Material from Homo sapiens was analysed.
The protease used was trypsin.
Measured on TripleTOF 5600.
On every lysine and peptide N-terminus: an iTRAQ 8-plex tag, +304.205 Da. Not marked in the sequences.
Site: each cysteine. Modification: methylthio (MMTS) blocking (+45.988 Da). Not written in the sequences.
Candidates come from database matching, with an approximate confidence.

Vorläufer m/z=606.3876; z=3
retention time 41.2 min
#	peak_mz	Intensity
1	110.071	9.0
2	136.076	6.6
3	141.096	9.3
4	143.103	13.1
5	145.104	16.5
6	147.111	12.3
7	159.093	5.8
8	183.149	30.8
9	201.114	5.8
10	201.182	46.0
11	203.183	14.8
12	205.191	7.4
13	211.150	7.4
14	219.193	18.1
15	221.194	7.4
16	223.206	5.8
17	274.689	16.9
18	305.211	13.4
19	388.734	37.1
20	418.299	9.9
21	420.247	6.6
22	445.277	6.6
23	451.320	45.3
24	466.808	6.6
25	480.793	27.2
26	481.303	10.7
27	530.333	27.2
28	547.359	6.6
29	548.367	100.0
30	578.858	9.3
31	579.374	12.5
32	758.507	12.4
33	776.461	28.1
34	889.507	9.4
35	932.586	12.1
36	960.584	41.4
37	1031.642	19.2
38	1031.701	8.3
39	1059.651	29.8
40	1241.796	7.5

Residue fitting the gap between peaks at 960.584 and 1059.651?
For a gap of 99.067, the match is valine (V), with residue mass 99.068.

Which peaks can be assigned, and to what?
451.320 y1, 548.367 y2, 274.689 y2^2, 758.507 y4, 418.299 b1, 776.461 b4, 388.734 b4^2, 445.277 b5^2, 960.584 b6, 480.793 b6^2, 1059.651 b7, 530.333 b7^2, 578.858 b8^2, 932.586 a6

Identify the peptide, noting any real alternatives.
1) LRSDIAVPIPK	secure